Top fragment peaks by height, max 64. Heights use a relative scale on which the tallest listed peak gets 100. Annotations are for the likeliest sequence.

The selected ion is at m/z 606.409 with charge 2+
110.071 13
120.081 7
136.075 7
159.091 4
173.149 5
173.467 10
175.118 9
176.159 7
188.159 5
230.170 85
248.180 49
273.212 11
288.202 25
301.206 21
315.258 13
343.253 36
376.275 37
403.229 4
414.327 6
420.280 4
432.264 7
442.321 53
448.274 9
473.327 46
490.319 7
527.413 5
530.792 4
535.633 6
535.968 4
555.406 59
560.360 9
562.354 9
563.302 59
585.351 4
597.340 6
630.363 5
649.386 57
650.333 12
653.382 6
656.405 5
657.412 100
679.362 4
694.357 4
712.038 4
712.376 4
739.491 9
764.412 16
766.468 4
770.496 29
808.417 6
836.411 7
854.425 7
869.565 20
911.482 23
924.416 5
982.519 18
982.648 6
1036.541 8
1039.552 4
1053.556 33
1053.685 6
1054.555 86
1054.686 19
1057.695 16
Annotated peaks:
230.170  whole tag
315.258  a1+
343.253  b1+
376.275  y1+
414.327  a2+
442.321  b2+
473.327  y2+
527.413  a3+
555.406  b3+
560.360  y3+
657.412  y4+
739.491  b5+
770.496  y5+
869.565  y6+
Best candidate: [+229.1629]-LVLPSPK[+229.1629]
How sure: near certain
Modified residues: a TMT 6/10/11-plex tag on the N-terminus and a TMT 6/10/11-plex tag on K7
Molecular formula: C52[13C]8H104N10[15N]2O13
Calculated monoisotopic mass: 1210.8055 Da
Share of listed intensity explained: 43%
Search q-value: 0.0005
Precursor neutral mass: 1210.803 Da

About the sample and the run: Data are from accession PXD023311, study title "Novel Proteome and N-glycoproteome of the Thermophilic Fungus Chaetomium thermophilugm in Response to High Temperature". The sample material stems from Thermochaetoides thermophila. Conditions of this sample: strain: CGMCC 3.17990; material: mycelium; medium: CCM medium; time: 3 days growth; temperature: 30, 50 and 55 °C mixed in one TMT set; fraction: 12. Enzyme used for proteolysis: trypsin. The fragmentation method was HCD, and the measurements were made on Q Exactive Plus.